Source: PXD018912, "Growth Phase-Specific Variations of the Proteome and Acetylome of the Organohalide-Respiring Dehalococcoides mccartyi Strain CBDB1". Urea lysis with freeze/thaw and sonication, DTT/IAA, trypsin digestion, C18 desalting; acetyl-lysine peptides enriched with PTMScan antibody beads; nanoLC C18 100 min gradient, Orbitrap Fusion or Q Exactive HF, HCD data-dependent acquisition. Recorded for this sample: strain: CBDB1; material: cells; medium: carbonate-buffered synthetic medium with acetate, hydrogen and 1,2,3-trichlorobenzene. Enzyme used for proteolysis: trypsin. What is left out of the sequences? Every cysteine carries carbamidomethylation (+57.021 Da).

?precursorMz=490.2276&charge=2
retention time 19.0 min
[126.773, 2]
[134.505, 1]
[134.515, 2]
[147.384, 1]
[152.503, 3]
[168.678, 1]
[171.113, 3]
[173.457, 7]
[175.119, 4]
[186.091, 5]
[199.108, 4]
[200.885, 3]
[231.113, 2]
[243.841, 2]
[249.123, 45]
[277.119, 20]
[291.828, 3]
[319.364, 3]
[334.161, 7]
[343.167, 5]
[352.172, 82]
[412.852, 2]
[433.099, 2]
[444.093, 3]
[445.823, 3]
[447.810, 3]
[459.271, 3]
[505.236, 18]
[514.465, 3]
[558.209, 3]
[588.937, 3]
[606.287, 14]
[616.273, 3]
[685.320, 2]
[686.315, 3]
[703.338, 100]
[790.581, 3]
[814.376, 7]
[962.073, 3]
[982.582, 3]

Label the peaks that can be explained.
175.119 y1 | 505.236 y4 | 606.287 y5 | 703.338 y6 | 352.172 y6^2 | 277.119 b2 | 685.320 y6-H2O | 686.315 y6-NH3 | 343.167 y6-H2O^2 | 814.376 y7-H2O | 249.123 a2 | 171.113 internal PT-CO | 199.108 internal PT

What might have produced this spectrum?
FEPTTNDR - 98%

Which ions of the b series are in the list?
b2.